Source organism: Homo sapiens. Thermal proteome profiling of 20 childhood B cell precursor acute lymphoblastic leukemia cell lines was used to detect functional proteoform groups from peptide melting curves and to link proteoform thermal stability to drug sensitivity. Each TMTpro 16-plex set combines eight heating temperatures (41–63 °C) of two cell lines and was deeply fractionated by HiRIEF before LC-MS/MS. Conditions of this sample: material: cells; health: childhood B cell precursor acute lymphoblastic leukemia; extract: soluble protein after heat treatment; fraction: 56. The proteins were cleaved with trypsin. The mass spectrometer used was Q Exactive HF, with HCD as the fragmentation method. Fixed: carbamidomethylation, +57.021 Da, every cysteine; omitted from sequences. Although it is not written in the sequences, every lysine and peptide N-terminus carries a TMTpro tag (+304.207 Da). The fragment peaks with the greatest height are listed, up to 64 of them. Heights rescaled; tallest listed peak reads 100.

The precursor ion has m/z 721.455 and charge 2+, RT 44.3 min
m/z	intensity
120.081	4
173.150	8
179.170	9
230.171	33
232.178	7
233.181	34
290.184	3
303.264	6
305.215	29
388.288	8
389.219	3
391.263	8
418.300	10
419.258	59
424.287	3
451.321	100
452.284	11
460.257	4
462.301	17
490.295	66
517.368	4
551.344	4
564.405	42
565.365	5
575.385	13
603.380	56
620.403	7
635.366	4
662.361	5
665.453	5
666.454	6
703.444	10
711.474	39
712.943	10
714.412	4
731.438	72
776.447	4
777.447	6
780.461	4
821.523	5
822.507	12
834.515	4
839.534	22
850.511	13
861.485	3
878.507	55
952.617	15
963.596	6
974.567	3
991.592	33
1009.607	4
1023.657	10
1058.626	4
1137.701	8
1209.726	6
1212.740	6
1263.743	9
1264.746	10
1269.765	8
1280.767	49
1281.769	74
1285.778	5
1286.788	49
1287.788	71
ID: NALQFIK 99%
Formula: C55[13C]14H114N12[15N]4O16
Explained intensity: 59%
Bond coverage: 6 of 6
Taxon: Homo sapiens
Observed mass: 1440.895 Da
Residues the ladder does not order: none
Peak labels: 120.081 -> immonium F, 305.215 -> tag ion, 389.219 -> LQF internal, 391.263 -> a1, 419.258 -> b1, 451.321 -> y1, 460.257 -> ALQF internal, 462.301 -> a2, 490.295 -> b2, 564.405 -> y2, 575.385 -> a3, 603.380 -> b3, 703.444 -> a4, 711.474 -> y3, 712.943 -> precursor-17^2, 714.412 -> b4-17, 731.438 -> b4, 821.523 -> y4-18, 822.507 -> y4-17, 839.534 -> y4, 850.511 -> a5, 861.485 -> b5-17, 878.507 -> b5, 952.617 -> y5, 963.596 -> a6, 974.567 -> b6-17, 991.592 -> b6, 1023.657 -> y6